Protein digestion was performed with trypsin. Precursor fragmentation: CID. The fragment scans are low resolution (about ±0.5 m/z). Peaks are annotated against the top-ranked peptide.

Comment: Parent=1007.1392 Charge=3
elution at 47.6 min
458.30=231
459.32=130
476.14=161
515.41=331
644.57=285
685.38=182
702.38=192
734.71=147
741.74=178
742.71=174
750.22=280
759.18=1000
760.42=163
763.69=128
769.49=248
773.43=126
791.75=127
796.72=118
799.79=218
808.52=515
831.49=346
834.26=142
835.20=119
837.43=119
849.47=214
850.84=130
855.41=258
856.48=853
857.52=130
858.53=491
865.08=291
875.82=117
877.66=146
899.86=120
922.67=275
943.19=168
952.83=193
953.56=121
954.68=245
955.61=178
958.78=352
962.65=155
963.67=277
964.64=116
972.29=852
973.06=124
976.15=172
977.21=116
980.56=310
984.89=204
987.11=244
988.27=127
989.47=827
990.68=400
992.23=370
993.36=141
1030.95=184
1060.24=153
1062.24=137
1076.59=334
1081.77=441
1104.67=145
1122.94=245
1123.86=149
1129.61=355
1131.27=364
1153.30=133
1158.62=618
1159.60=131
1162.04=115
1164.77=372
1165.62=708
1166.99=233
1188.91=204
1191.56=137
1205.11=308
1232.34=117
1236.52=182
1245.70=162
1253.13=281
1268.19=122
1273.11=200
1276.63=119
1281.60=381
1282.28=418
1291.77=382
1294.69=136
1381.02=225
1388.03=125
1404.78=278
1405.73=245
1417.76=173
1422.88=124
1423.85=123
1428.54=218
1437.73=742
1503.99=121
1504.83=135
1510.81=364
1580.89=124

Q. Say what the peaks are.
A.
458.30,y4
515.41,y5 +G
644.57,y6 +E
858.53,y8 +VD
1076.59,y10 +AF
1291.77,y12 +SQ
1404.78,y13 +I
1503.99,y14 +V
958.78,y18++
1417.76,y25++
989.47,b8
702.38,b12++
759.18,b13++ +L
808.52,b14++ +V
865.08,b15++ +I
1131.27,b20++
1188.91,b21++ +D
1253.13,b22++ +E
1281.60,b23++ +G
1081.77,y20++ or b19++
1405.73,y13 13C
1504.83,y14 13C

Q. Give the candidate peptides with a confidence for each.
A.
1. NAEHNYEMDANNLVISQAFVDEGPTLK	high